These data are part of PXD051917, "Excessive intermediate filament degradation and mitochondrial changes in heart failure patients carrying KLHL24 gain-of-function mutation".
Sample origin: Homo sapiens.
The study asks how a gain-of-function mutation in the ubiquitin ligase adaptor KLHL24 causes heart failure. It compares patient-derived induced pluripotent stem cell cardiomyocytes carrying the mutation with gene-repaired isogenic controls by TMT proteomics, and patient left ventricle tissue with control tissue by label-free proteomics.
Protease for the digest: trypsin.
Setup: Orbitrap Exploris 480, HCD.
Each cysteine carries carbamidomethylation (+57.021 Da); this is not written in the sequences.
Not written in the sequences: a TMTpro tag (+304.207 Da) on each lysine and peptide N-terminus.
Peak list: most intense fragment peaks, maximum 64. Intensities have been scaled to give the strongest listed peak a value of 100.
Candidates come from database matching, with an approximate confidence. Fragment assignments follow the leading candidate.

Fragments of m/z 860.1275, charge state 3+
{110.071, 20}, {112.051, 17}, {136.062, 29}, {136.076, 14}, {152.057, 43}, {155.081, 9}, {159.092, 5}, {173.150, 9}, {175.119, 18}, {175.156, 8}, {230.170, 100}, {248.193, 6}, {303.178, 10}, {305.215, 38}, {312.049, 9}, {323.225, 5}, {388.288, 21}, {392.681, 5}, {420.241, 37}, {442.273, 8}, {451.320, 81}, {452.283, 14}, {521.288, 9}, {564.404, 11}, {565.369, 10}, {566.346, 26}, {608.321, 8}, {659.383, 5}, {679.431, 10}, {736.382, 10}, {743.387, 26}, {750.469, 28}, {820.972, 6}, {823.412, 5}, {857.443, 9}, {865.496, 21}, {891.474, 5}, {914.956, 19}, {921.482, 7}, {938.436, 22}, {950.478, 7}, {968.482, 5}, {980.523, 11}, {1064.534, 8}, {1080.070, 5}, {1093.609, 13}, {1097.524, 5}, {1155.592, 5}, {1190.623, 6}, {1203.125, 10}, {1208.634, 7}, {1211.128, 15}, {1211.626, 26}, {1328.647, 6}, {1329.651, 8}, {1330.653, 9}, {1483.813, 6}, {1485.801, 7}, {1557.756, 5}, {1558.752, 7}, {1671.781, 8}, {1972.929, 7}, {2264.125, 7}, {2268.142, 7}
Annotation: 451.320 y1+ +K, 566.346 y2+ +D, 679.431 y3+ +L, 750.469 y4+ +A, 865.496 y5+ +D, 980.523 y6+ +D, 1093.609 y7+ +L, 1208.634 y8+ +D, 820.972 y9++ +K, 1080.070 y14++, 420.241 b1+ +D, 521.288 b2+ +T, 608.321 b3+ +S, 736.382 b4+ +Q, 823.412 b5+ +S, 938.436 b6+ +D, 743.387 b8++ +KD, 857.443 b10++ +LD, 914.956 b11++ +D, 950.478 b12++ +A, 1064.534 b14++ +LD, 1190.623 y8-H2O+, 305.215 cleaved tag
Top hit: DTSQSDKDLDDALDK
Reliability: confident, 99%
Chemical formula: C90[13C]21H183N21[15N]6O41 | Error: +0.6 ppm | Share of listed intensity explained: 44% | Protein: Calpastatin (CAST, P20810) | Residues: 559-573 | Species: Homo sapiens | Observed mass: 2577.361 Da | Residues the ladder does not order: none